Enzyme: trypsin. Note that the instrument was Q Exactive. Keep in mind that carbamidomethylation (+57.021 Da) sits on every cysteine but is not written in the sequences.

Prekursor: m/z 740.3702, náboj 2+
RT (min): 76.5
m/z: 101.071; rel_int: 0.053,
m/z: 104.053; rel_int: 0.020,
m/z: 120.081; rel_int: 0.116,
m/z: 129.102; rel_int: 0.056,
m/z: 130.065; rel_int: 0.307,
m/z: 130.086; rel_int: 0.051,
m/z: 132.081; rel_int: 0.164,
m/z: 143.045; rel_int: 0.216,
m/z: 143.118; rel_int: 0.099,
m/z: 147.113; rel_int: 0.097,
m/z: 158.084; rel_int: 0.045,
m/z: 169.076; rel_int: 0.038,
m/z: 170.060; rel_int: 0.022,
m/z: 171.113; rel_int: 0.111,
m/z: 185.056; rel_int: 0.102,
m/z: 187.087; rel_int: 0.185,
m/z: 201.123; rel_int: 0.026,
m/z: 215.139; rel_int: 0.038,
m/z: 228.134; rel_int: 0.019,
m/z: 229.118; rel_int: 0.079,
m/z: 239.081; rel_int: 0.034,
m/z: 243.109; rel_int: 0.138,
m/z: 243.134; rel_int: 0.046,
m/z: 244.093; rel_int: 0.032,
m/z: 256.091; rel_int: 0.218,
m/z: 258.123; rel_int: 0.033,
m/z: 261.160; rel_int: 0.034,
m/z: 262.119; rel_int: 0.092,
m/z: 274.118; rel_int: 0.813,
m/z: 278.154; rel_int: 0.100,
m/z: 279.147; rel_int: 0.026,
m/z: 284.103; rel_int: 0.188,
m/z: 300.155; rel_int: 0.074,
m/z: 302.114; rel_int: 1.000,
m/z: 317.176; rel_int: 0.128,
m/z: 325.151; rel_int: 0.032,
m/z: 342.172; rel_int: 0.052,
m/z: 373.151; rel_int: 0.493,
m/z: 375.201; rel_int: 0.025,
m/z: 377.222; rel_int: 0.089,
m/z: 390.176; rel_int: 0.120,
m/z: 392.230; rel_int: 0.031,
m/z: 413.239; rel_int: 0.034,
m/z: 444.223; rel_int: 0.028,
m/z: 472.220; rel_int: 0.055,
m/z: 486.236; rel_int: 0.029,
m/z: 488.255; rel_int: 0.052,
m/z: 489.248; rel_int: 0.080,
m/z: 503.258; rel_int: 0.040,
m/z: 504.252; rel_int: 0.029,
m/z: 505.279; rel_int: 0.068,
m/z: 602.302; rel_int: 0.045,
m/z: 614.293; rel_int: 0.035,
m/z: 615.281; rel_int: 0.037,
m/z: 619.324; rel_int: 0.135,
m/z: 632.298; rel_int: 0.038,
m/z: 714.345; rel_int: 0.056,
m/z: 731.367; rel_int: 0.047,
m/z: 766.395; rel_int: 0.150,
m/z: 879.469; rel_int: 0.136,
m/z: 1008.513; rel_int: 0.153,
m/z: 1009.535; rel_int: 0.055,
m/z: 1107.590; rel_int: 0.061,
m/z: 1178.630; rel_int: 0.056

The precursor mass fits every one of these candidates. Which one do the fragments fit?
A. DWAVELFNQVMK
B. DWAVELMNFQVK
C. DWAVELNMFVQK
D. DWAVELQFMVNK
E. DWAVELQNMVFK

Answer: A
The counts of b and y ions that match are 14 for A, 10 for B, 10 for C, 11 for D and 10 for E.

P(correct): 99%
Fragment ions: 101.071 -> immonium Q | 104.053 -> immonium M | 120.081 -> immonium F | 129.102 -> y1-H2O+ | 130.086 -> y1-NH3+ | 143.118 -> int. AV-CO | 147.113 -> y1+ | 171.113 -> int. AV | 201.123 -> int. VE-CO | 215.139 -> int. EL-CO | 228.134 -> int. QV | 229.118 -> int. VE | 243.109 -> int. NQ | 243.134 -> int. EL | 258.123 -> int. WA | 261.160 -> int. LF | 262.119 -> int. FN | 274.118 -> a2+ | 278.154 -> y2+ | 284.103 -> b2-H2O+ | 300.155 -> int. AVE | 302.114 -> b2+ | 373.151 -> b3+ | 375.201 -> int. LFN | 377.222 -> y3+ | 390.176 -> int. FNQ | 413.239 -> int. AVEL | 444.223 -> a4+ | 472.220 -> b4+ | 486.236 -> int. WAVE | 488.255 -> y4-NH3+ | 489.248 -> int. FNQV | 503.258 -> int. LFNQ | 505.279 -> y4+ | 602.302 -> y5-NH3+ | 619.324 -> y5+ | 714.345 -> b6+ | 731.367 -> parent-H2O++ | 766.395 -> y6+ | 879.469 -> y7+ | 1008.513 -> y8+ | 1107.590 -> y9+ | 1178.630 -> y10+